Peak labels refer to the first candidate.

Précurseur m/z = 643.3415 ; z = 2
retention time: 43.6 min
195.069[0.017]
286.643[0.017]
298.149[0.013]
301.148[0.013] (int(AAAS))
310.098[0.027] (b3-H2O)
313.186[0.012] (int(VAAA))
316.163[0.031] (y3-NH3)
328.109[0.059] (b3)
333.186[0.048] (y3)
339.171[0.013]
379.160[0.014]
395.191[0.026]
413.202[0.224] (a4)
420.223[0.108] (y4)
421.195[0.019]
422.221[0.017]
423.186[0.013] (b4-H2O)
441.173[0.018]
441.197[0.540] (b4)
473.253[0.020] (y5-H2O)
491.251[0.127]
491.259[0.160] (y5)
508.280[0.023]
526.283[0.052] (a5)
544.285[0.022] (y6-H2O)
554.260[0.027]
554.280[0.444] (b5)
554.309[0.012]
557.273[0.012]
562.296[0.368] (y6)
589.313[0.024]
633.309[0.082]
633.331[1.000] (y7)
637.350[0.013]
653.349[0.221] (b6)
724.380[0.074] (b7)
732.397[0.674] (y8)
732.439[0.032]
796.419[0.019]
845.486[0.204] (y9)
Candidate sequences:
* (pyro)-QTDLLVAAASTGR	99%
Mods: cyclisation to pyroglutamate on the N-terminus; Molecular formula: C54H92N16O20; Calculated monoisotopic mass: 1284.6674 Da; Cleavages seen: 8 of 12; Protein: 2-dehydro-3-deoxyphosphooctonate aldolase (kdsA, B8H5A9); Taxon: Caulobacter vibrioides; Neutral mass: 1284.668 Da

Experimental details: organism=Caulobacter vibrioides NA1000. Sample conditions: strain: NA1000; medium: PYE. Digest: trypsin. The mass spectrometer used for acquisition was timsTOF Pro.